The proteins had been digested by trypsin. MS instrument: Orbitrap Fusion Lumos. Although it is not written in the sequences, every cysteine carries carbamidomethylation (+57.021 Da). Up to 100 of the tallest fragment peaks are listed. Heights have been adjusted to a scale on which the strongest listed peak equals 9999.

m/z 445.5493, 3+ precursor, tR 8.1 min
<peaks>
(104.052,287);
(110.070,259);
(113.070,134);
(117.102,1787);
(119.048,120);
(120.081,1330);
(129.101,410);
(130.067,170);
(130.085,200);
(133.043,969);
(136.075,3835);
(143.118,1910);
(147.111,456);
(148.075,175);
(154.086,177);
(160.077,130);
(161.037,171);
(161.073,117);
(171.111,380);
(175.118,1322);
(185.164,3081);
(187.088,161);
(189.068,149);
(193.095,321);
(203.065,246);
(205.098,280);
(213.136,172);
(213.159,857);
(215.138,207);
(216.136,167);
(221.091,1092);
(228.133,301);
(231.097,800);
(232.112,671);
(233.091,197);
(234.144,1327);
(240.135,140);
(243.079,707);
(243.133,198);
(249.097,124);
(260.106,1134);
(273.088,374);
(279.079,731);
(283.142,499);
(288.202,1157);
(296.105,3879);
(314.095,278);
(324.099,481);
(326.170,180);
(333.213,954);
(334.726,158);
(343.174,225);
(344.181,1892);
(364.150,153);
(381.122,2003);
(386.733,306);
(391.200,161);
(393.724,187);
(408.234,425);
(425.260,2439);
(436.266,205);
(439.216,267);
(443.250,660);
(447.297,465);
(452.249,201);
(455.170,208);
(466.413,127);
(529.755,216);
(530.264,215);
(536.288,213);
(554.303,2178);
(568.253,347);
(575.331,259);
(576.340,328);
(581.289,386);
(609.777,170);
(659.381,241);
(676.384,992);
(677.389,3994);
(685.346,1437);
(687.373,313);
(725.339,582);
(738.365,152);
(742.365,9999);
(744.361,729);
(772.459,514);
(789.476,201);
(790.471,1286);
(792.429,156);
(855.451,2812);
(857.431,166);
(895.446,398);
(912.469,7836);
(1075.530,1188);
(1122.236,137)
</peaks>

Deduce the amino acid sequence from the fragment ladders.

The precursor appears at m/z 445.5493 with charge 3+; its neutral mass is 1333.626 Da.

The y series goes from the C-terminus, and its starting value is water plus a proton (19.018):
y1 175.118: +156.100 = R
y2 288.202: +113.084 = L/I
y3 425.260: +137.058 = H
y4 554.303: +129.043 = E
y5 685.346: +131.043 = M
y6 742.365: +57.019 = G
y7 855.451: +113.086 = L/I
y8 912.469: +57.018 = G
y9 1075.530: +163.061 = Y
Difference between MH+ and the last y ion: 259.10 = possibly C(+57.02) + V, or M + Q (order not shown)

So far the sequence reads <259.10>YGLGMEHLR, with masses in place of the unread parts. L is written for L/I.

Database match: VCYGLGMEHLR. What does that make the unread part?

- VC(+57.02): calculated 259.099, observed 259.10
Calculated mass 1333.627 Da; observed 1333.626 Da.

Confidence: firm
What each peak is: 175.118: y1, 288.202: y2, 425.260: y3, 213.136: y3^2, 554.303: y4, 685.346: y5, 343.174: y5^2, 742.365: y6, 855.451: y7, 912.469: y8, 1075.530: y9, 260.106: b2, 408.234: y3-17, 536.288: y4-18, 725.339: y6-17, 895.446: y8-17, 529.755: y9-17^2, 609.777: y10-17^2, 232.112: a2, 143.118: int GL-28, 161.073: int GM-28, 171.111: int GL, 189.068: int GM, 193.095: int YG-28, 221.091: int YG, 228.133: int GLG, 296.105: int CY-28, 324.099: int CY, 381.122: int CYG, 455.170: int GMEH, 104.052: immonium M, 110.070: immonium H, 133.043: immonium C(cam), 136.075: immonium Y